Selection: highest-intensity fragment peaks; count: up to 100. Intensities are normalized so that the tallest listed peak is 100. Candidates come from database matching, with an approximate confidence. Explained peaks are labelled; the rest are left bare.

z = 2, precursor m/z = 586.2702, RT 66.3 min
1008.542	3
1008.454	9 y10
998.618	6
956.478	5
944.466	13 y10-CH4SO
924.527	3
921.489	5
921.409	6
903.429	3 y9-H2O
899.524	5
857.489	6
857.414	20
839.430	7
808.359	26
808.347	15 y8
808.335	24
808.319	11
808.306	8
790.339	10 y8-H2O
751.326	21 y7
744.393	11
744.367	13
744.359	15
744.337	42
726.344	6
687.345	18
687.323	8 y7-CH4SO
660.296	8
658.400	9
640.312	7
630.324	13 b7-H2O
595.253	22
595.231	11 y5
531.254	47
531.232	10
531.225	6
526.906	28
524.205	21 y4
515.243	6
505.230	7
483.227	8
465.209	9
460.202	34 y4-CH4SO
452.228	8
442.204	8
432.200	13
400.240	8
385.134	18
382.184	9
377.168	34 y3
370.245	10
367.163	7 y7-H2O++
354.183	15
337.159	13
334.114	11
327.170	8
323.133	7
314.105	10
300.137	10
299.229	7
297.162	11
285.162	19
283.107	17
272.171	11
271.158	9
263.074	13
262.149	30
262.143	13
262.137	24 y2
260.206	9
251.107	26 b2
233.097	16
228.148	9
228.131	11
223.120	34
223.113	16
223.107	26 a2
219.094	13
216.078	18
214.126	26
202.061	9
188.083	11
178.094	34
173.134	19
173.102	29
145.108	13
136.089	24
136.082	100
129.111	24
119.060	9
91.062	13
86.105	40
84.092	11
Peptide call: YSLGGVAM[+15.9949]DDK (confidence 0.60); or YSLGGVSMDDK (confidence 0.40)
The fragments do not clearly separate these candidates.
Observed mass: 1170.526 Da

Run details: Peptides were produced with trypsin as the protease.